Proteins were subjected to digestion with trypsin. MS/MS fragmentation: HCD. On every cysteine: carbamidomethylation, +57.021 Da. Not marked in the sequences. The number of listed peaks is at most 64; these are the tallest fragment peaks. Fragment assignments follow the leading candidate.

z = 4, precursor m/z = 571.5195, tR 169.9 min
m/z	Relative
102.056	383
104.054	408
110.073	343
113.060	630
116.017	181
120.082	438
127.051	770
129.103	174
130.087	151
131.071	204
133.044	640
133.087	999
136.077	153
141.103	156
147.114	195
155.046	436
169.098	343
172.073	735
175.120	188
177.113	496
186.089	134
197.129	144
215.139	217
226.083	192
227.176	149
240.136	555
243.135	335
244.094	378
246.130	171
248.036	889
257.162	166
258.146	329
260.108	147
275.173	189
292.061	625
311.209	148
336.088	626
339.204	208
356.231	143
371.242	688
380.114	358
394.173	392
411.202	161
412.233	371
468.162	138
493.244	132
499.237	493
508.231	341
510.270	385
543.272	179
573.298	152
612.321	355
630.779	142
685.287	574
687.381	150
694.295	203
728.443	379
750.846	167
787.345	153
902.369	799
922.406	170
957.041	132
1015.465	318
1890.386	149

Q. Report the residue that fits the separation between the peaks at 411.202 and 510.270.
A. Observed 99.068, residue mass 99.068, matched to valine (V).

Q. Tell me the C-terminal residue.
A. It is lysine (K).

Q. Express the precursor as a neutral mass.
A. The value is 2282.049 Da, the product of (m/z − 1.00728) and 4.

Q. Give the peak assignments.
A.
- 147.114: y1 +K
- 275.173: y2 +Q
- 412.233: y3 +H
- 543.272: y4 +M
- 787.345: y6 +ED
- 394.173: y6++
- 902.369: y7 +D
- 1015.465: y8 +L
- 508.231: y8++
- 694.295: y11++ +ENE
- 750.846: y12++ +L
- 172.073: b2 +GN
- 411.202: b5 +PAA
- 510.270: b6 +V
- 129.103: y1-H2O
- 130.087: y1-NH3
- 257.162: y2-H2O
- 258.146: y2-NH3
- 685.287: y11-H2O++
- 155.046: b2-NH3
- 493.244: b6-NH3
- 240.136: int(PAA)
- 339.204: int(PAAV)
- 499.237: int(PAAVC)
- 612.321: int(PAAVCL)
- 102.056: E immonium
- 104.054: M immonium
- 110.073: H immonium
- 133.044: C(cam) immonium

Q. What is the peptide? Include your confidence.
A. {"GNPAAVCLLENELDEDMHQK": 0.99}

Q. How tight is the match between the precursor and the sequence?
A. The theoretical m/z is 571.5150, which gives an error of +7.9 ppm.

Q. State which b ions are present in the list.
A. b2, b5 and b6.

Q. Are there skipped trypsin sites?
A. None.

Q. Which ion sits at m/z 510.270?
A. The annotation at m/z 510.270 is b6, which stands for the first 6 residues (GNPAAV), charge 1+.